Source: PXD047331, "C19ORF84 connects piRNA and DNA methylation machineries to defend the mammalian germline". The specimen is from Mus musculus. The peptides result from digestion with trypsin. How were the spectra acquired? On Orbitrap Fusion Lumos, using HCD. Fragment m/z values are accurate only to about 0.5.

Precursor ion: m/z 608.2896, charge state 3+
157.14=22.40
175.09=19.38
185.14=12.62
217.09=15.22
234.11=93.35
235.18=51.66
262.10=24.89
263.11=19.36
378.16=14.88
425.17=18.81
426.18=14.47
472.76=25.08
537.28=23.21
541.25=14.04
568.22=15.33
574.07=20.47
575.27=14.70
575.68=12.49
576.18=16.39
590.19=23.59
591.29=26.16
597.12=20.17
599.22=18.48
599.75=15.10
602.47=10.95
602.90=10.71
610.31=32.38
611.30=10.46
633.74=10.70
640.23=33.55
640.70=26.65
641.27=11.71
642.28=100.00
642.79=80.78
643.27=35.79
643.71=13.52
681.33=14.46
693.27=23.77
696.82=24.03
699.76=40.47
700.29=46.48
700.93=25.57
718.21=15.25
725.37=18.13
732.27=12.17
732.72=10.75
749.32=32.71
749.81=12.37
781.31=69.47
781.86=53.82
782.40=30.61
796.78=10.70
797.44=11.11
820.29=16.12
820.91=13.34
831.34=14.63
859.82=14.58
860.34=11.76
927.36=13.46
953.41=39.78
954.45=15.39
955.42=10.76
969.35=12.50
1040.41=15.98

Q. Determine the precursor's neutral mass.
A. 1821.847 Da, calculated as (m/z − 1.00728) × 3.

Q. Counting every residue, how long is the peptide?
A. Length: 15 residues.

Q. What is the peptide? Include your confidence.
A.
  NFYDPTSAM(+15.99)VLQQHR 99%

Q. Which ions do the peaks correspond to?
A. y1 175.09, a2 234.11, b2 262.10, b3 425.17, y4 568.22, parent-H2O+++ 602.47, y11++ 642.28, y5 681.33, y12++ 700.29, y13++ 781.31, y7 927.36

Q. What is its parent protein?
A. Piwi-like protein 2 (Piwil2, Q8CDG1), residues 340 to 354.

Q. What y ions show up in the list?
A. y1, y4, y5, y7, y11, y12 and y13.

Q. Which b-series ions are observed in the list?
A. b2 and b3.

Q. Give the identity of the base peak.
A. Peak m/z 642.28 -> y11++: the last 11 residues (PTSAMVLQQHR), charge 2+.